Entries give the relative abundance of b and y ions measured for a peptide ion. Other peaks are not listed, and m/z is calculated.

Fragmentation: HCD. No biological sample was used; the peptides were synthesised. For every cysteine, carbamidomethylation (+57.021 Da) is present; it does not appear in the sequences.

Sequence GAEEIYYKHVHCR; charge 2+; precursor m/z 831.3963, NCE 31
129.066: 0.15 [b2] / 175.119: 0.12 [y1] / 258.108: 0.23 [b3] / 335.150: 0.18 [y2] / 387.151: 0.60 [b4] /
418.719: 0.04 [y6++] / 472.209: 0.40 [y3] / 500.235: 0.27 [b5] / 571.277: 0.36 [y4] / 581.782: 0.30 [y8++] /
638.324: 0.29 [y9++] / 663.298: 0.15 [b6] / 702.846: 0.19 [y10++] / 708.336: 1.00 [y5] / 767.367: 0.17 [y11++] /
802.886: 0.06 [y12++] / 826.362: 0.10 [b7] / 836.431: 0.58 [y6] / 999.494: 0.74 [y7] / 1091.516: 0.02 [b9] /
1162.557: 0.90 [y8] / 1190.584: 0.15 [b10] / 1275.641: 0.16 [y9] / 1327.643: 0.06 [b11] / 1404.684: 0.09 [y10] /
1487.674: 0.02 [b12] / 1533.727: 0.03 [y11]

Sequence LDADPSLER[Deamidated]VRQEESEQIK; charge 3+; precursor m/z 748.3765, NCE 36
147.113: 0.22 [y1] / 229.118: 1.00 [b2] / 260.197: 0.21 [y2] / 300.155: 0.20 [b3] / 388.255: 0.07 [y3] /
415.182: 0.23 [b4] / 517.298: 0.05 [y4] / 573.791: 0.06 [y9++] / 604.330: 0.12 [y5] / 623.325: 0.06 [y10++] /
701.868: 0.06 [y11++] / 712.351: 0.05 [b7] / 733.373: 0.06 [y6] / 766.389: 0.11 [y12++] / 822.931: 0.12 [y13++] /
862.415: 0.02 [y7] / 866.447: 0.17 [y14++] / 914.974: 0.55 [y15++] / 972.487: 0.06 [y16++] / 990.474: 0.04 [y8] /
1008.006: 0.03 [y17++] / 1065.519: 0.05 [y18++] / 1097.547: 0.02 [b10] / 1146.575: 0.07 [y9] / 1245.643: 0.04 [y10]

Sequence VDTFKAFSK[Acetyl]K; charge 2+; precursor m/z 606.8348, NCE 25
147.113: 0.14 [y1] / 215.103: 0.10 [b2] / 316.150: 0.13 [b3] / 317.218: 0.04 [y2] / 375.729: 0.02 [y6++] /
404.250: 0.11 [y3] / 449.263: 0.04 [y7++] / 463.219: 0.07 [b4] / 499.787: 1.00 [y8++] / 551.319: 0.15 [y4] /
557.301: 0.45 [y9++] / 591.314: 0.08 [b5] / 622.356: 0.46 [y5] / 662.351: 0.12 [b6] / 750.451: 0.27 [y6] /
809.419: 0.08 [b7] / 896.451: 0.03 [b8] / 897.519: 0.17 [y7] / 998.567: 0.14 [y8] / 1066.557: 0.10 [b9] /
1113.594: 0.03 [y9]

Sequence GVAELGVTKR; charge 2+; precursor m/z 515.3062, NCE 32
157.097: 0.41 [b2] / 175.119: 0.14 [y1] / 228.134: 0.30 [b3] / 280.679: 0.03 [y5++] / 303.214: 0.03 [y2] /
337.221: 0.19 [y6++] / 357.177: 0.19 [b4] / 401.743: 0.11 [y7++] / 404.262: 0.15 [y3] / 437.261: 0.53 [y8++] /
470.261: 0.04 [b5] / 486.795: 0.04 [y9++] / 503.330: 0.11 [y4] / 527.282: 0.02 [b6] / 560.352: 1.00 [y5] /
673.436: 0.61 [y6] / 802.478: 0.30 [y7] / 855.493: 0.02 [b9] / 873.515: 0.53 [y8]

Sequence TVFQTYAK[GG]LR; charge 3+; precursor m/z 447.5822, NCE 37
175.119: 0.73 [y1] / 201.123: 0.42 [b2] / 288.203: 0.29 [y2] / 301.193: 0.03 [y4++] / 348.192: 0.04 [b3] /
476.250: 0.03 [b4] / 530.341: 0.50 [y3] / 577.298: 0.02 [b5] / 601.378: 1.00 [y4] / 764.441: 0.60 [y5] /
865.489: 0.89 [y6] / 993.548: 0.08 [y7]

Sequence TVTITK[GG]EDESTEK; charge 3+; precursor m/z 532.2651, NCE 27
147.113: 0.06 [y1] / 201.123: 0.48 [b2] / 276.155: 0.03 [y2] / 302.171: 0.07 [b3] / 377.203: 0.03 [y3] /
464.235: 0.10 [y4] / 540.246: 0.11 [y8++] / 590.770: 0.84 [y9++] / 593.278: 0.10 [y5] / 647.312: 0.20 [y10++] /
697.836: 1.00 [y11++] / 708.305: 0.18 [y6] / 747.370: 0.03 [y12++] / 837.347: 0.31 [y7] / 1079.485: 0.13 [y8] /
1180.533: 0.38 [y9]

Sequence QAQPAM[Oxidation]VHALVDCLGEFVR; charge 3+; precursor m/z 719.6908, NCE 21
175.119: 0.03 [y1] / 200.103: 0.10 [b2] / 328.162: 0.14 [b3] / 421.256: 0.03 [y3] / 498.234: 0.02 [y8++] /
532.271: 0.02 [b10++] / 547.769: 0.02 [y9++] / 550.298: 0.02 [y4] / 581.805: 0.03 [b11++] / 607.320: 0.20 [y5] /
639.829: 0.02 [y11++] / 708.359: 0.10 [y12++] / 757.893: 0.03 [y13++] / 831.411: 0.03 [y14++] / 866.929: 0.03 [y15++] /
880.435: 0.05 [y7] / 915.456: 1.00 [y16++] / 979.485: 0.12 [y17++] / 995.461: 0.08 [y8] / 1015.003: 0.03 [y18++] /
1094.530: 0.03 [y9] / 1207.614: 0.03 [y10]